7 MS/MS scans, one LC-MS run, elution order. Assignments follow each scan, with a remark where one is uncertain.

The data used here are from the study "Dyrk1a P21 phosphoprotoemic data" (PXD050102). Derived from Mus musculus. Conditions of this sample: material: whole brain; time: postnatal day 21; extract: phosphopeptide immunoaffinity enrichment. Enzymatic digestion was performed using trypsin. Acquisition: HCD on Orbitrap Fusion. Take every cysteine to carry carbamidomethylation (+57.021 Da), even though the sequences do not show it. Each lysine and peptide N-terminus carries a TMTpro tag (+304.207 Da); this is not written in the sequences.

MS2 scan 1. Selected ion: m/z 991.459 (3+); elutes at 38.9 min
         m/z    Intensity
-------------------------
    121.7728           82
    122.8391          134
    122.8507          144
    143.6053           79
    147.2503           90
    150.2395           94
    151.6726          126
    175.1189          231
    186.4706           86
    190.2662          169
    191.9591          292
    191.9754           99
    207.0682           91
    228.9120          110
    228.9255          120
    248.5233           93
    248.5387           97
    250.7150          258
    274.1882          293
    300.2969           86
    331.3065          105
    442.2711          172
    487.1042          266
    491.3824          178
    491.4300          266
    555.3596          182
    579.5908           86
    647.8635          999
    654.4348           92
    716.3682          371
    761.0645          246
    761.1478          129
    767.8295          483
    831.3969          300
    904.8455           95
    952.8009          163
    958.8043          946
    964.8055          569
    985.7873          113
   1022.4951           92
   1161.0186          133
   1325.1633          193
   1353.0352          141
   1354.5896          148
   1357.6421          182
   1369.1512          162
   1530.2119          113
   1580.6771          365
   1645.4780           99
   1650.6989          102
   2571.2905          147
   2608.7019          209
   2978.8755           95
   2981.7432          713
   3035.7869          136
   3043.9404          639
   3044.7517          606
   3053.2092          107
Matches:
1. HLVTQGRES(ph)PEGSYTDDANQEVR [85%]
Ion assignments:
175.1189	y1
274.1882	y2
716.3682	y6
831.3969	y7
1354.5896	y12
1580.6771	y14
442.2711	b1
555.3596	b2
654.4348	b3
647.8635	b9-H3PO4^2+
1022.4951	b16-H3PO4^2+
958.8043	precursor-H3PO4^3+
985.7873	precursor-NH3^3+

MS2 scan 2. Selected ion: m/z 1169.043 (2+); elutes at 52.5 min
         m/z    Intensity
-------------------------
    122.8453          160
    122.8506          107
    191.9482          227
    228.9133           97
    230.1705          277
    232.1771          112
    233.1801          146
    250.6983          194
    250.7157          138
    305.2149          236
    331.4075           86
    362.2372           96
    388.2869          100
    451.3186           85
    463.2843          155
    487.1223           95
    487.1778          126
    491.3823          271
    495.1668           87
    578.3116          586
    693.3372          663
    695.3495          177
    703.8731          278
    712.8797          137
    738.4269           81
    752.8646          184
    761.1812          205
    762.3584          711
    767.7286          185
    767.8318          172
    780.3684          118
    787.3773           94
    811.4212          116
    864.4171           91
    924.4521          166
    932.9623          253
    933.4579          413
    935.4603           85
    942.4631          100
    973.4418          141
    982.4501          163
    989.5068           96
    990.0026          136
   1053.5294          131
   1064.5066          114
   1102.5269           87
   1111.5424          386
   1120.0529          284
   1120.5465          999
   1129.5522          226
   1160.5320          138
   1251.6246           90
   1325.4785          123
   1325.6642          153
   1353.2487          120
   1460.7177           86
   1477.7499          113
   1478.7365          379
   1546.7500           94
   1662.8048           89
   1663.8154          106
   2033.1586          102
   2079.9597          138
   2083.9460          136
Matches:
1. GTDDS(ph)PKNSQEDLQD [95%]
Ion assignments:
1477.7499	y10
362.2372	b1
463.2843	b2
578.3116	b3
693.3372	b4
695.3495	b7^2+
1102.5269	b14^2+
1460.7177	y10-NH3
762.3584	b5-H3PO4
787.3773	b9-NH3^2+
932.9623	b12-H3PO4^2+
973.4418	b12-NH3^2+
989.5068	b13-H3PO4^2+
1053.5294	b14-H3PO4^2+
1120.0529	precursor-H3PO4^2+
1160.5320	precursor-NH3^2+
305.2149	whole tag
933.4579	b12-H3PO4^2+ 13C
990.0026	b13-H3PO4^2+ 13C

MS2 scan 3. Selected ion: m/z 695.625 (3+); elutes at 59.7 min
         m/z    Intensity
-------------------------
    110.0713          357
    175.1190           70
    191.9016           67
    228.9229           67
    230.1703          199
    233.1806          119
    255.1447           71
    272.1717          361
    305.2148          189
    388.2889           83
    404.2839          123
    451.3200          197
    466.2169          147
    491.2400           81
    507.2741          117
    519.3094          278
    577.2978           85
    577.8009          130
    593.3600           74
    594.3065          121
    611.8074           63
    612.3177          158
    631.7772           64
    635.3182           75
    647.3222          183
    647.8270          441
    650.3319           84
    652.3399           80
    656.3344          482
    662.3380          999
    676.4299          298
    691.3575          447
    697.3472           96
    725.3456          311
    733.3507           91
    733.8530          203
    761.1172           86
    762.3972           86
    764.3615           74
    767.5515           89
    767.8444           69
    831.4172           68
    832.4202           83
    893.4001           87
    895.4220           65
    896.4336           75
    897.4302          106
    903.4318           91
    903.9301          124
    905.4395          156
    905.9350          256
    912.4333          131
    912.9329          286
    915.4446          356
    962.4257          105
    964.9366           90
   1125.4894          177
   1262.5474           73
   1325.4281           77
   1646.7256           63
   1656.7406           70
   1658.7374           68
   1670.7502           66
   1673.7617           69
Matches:
1. SDSMHS(ph)YEEFSEPR [99%]
Ion assignments:
175.1190	y1
272.1717	y2
635.3182	y5
764.3615	y6
893.4001	y7
507.2741	b2
594.3065	b3
725.3456	b4
255.1447	y2-NH3
1125.4894	y9-H3PO4
1262.5474	y10-H3PO4
631.7772	y10-H3PO4^2+
466.2169	b6-H3PO4^2+
697.3472	a4
110.0713	immonium H
305.2148	whole tag

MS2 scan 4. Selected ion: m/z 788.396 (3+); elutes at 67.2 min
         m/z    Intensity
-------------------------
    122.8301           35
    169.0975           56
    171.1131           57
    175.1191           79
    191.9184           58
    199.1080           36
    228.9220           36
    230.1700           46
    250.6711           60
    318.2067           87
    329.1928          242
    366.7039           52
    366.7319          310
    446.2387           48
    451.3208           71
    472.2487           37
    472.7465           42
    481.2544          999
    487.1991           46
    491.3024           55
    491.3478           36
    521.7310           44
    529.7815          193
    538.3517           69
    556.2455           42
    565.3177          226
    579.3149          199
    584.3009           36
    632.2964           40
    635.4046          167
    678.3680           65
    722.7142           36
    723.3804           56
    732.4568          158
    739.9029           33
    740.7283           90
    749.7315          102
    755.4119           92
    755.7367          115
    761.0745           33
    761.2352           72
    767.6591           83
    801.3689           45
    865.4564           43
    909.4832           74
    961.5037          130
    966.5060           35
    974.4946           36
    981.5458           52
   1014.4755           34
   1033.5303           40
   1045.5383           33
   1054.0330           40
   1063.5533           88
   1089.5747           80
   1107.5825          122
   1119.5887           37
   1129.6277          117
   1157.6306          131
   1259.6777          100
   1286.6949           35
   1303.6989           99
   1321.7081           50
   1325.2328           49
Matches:
1. RAGEQDPVPTPAELTS(ph)PGR picked at isotope +1 [80%]
2. RAGEQDPVPTPAELT(ph)SPGR picked at isotope +1 [5%]
The site of the modification is ambiguous.
Ion assignments, assuming the first:
175.1191	y1
329.1928	y3
961.5037	b6
481.2544	b6^2+
529.7815	b7^2+
1157.6306	b8
579.3149	b8^2+
678.3680	b10^2+
909.4832	y9-H3PO4
1107.5825	y11-H3PO4
1303.6989	y13-H3PO4
472.2487	b6-H2O^2+
472.7465	b6-NH3^2+
1045.5383	b18-H3PO4^2+
1129.6277	a8
755.4119	precursor-H3PO4^3+
169.0975	int. PA
171.1131	int. PT-CO
199.1080	int. PT

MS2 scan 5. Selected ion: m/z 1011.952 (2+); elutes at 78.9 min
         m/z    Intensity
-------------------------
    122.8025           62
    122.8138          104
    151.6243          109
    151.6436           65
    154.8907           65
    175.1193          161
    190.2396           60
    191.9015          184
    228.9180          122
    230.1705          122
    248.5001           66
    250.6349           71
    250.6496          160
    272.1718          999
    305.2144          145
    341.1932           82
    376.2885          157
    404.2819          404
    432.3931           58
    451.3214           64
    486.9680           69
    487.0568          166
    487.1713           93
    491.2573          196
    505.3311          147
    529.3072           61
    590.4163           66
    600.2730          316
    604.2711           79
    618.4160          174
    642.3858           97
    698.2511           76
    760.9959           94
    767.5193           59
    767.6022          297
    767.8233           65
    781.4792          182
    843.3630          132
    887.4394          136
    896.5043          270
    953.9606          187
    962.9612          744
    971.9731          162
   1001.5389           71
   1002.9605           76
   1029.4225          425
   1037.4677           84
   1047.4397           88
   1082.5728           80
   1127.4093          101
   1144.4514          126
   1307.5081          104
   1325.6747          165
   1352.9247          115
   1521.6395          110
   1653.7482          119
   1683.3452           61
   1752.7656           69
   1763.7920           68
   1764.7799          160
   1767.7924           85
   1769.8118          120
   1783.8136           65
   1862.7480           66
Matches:
1. VTLYN(deam)ADQDGS(ph)DSPR [90%]
Ion assignments:
175.1193	y1
272.1718	y2
698.2511	y6
1127.4093	y10
404.2819	b1
505.3311	b2
618.4160	b3
781.4792	b4
896.5043	b5
1082.5728	b7
341.1932	y3-H2O
600.2730	y6-H3PO4
843.3630	y8-H3PO4
1029.4225	y10-H3PO4
1144.4514	y11-H3PO4
1307.5081	y12-H3PO4
1521.6395	y14-H3PO4
1653.7482	b13-H3PO4
376.2885	a1
590.4163	a3
962.9612	precursor-H3PO4^2+
305.2144	whole tag

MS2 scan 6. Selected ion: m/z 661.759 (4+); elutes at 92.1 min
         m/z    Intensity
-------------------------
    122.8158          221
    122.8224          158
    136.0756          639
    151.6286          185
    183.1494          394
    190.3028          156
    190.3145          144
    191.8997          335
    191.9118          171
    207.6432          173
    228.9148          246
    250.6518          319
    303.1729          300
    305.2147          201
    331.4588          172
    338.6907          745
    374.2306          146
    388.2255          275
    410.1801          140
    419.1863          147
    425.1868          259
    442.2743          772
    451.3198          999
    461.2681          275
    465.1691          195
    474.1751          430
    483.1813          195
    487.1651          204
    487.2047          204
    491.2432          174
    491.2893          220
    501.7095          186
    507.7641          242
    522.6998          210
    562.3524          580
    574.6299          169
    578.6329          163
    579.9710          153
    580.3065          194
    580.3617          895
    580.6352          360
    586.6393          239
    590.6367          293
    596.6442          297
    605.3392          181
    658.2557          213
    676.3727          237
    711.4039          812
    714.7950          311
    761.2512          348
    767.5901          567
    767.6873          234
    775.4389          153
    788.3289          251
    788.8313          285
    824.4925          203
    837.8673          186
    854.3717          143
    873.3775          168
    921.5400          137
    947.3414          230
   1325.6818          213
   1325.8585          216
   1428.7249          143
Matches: none found

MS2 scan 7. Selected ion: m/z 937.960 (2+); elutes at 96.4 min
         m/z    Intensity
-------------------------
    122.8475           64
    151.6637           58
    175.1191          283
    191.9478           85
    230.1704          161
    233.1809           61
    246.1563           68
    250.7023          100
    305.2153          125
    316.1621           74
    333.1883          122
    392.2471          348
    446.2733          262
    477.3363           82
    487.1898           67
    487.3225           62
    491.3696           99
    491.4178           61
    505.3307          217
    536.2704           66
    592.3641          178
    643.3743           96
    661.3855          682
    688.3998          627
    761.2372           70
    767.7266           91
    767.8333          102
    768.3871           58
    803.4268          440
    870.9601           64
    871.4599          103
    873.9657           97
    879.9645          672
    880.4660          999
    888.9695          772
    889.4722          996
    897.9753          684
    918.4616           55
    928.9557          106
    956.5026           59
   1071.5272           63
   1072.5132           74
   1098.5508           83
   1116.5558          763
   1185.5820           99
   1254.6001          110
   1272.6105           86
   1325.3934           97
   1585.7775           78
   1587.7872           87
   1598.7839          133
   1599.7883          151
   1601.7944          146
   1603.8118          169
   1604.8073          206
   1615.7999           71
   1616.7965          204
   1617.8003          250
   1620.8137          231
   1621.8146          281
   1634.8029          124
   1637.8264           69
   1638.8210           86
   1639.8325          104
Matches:
1. SLSSPT(ph)DN(deam)LELSAR [90%]
Ion assignments:
175.1191	y1
246.1563	y2
333.1883	y3
446.2733	y4
688.3998	y6
803.4268	y7
918.4616	y8
392.2471	b1
505.3307	b2
592.3641	b3
316.1621	y3-NH3
1098.5508	y10-H3PO4
1185.5820	y11-H3PO4
1272.6105	y12-H3PO4
487.3225	b2-H2O
661.3855	b4-H2O
477.3363	a2
888.9695	precursor-H3PO4^2+
928.9557	precursor-H2O^2+
305.2153	whole tag
889.4722	precursor-H3PO4^2+ 13C